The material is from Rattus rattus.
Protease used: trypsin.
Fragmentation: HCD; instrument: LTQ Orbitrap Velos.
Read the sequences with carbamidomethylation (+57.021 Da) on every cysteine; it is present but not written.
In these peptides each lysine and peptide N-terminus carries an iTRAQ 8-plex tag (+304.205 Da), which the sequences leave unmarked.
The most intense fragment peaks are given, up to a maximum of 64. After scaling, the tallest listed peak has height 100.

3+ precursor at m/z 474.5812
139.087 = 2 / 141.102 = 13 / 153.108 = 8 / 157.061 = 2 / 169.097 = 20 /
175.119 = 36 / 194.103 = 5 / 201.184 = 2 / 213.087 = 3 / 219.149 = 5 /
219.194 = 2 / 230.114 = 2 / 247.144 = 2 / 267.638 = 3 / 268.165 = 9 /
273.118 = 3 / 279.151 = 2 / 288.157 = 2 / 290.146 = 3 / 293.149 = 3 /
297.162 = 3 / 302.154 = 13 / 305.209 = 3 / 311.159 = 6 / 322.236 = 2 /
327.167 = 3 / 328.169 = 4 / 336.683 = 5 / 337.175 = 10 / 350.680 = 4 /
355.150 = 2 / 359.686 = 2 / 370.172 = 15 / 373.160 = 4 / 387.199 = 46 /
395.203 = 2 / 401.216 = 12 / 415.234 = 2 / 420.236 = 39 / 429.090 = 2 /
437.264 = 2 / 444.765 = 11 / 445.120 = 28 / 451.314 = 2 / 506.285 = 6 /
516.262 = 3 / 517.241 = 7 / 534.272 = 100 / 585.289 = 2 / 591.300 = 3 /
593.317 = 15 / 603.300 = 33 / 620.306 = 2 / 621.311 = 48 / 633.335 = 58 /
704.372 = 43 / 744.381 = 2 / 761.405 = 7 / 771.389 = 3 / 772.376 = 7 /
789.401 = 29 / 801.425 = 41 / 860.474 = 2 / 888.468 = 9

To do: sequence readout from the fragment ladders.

A neutral mass of 1420.722 Da follows from the precursor at m/z 474.5812 with charge 3+.

y series, read from the C-terminus, starting from water plus a proton (19.018):
y1 175.119: +156.101 = R
y2 290.146: +115.027 = D
y3 387.199: +97.053 = P
y5 633.335: +246.136 = maybe F + V; order not shown
y6 704.372: +71.037 = A
y7 801.425: +97.053 = P
Gap from the last y ion to MH+: 620.30 = a gap (residues unknown)

b ions: N-terminus first, starting mass one proton (1.007):
b1 420.236: +419.229 = D with the terminal +304.21
b3 621.311: +201.075 = maybe N + S; order not shown
b5 789.401: +168.090 = maybe A + P; order not shown
b6 888.468: +99.067 = V

The complement of y 387.199 lies 147.07 from b 888.468: F

Putting the steps together: D[201.075 Da]PAVFPDR. This is not a full sequence.

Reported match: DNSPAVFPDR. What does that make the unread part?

The gap of 201.075 is NS, calculated 201.075.
Calculated mass 1420.725 Da; observed 1420.722 Da.

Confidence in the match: secure, 99%
Peak identities: {"y(1)": 175.119, "y(2)": 290.146, "y(3)": 387.199, "y(3) 2+": 194.103, "y(4) 2+": 267.638, "y(5)": 633.335, "y(6)": 704.372, "y(7)": 801.425, "y(7) 2+": 401.216, "b(1)": 420.236, "b(3)": 621.311, "b(5)": 789.401, "b(6)": 888.468, "y(2)-NH3": 273.118, "y(3)-NH3": 370.172, "y(4)-H2O": 516.262, "b(3)-H2O": 603.300, "b(5)-H2O": 771.389, "b(5)-NH3": 772.376, "a(2)": 506.285, "a(3)": 593.317, "a(5)": 761.405, "a(6)": 860.474, "internal PA-CO": 141.102, "internal PA": 169.097, "internal PD": 213.087, "internal VF-CO": 219.149, "internal VF": 247.144, "internal PAV": 268.165, "internal PAVF": 415.234, "cleaved tag": 305.209}